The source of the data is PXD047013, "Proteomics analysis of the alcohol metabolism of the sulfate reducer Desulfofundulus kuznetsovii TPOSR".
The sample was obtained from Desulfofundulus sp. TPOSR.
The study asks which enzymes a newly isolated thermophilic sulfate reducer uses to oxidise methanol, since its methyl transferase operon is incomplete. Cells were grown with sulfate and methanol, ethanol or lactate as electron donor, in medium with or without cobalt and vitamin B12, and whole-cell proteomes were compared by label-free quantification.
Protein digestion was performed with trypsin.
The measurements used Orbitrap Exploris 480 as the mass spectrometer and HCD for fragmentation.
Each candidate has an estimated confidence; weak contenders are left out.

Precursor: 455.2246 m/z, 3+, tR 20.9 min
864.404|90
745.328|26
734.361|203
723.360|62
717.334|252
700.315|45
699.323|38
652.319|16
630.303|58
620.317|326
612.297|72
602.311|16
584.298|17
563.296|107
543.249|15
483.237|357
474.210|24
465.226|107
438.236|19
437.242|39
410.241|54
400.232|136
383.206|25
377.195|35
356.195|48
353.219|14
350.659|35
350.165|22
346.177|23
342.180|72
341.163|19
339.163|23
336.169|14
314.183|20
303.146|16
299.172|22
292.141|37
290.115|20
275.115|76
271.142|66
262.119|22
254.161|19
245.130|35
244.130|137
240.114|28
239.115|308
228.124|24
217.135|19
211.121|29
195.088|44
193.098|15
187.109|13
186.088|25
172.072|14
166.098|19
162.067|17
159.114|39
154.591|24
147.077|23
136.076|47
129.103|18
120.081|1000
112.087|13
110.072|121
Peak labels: {"120.081": "Imm-F", "483.237": "b4", "620.317": "y5", "239.115": "b2", "717.334": "y6-17", "734.361": "y6", "244.130": "y2", "400.232": "y3", "110.072": "Imm-H", "465.226": "b4-18", "563.296": "y4", "864.404": "y7-17", "612.297": "b5-18", "630.303": "b5", "136.076": "Imm-Y", "245.130": "PF internal", "377.195": "GYR internal", "211.121": "a2", "383.206": "y3-17", "474.210": "b8-17^2+", "147.077": "y1", "346.177": "TPF internal", "262.119": "FN internal", "217.135": "PF-28 internal", "254.161": "RP internal", "602.311": "a5", "336.169": "b3", "172.072": "NG internal", "112.087": "Imm-R-17"}
Matches:
* HTPFFNGYRPQ (confidence 99%)
Mods: none | Mass error: +3.7 ppm | Neutral mass: 1362.652 Da | Cleavage: one end was not made by the enzyme | Order taken from the database: H1-T2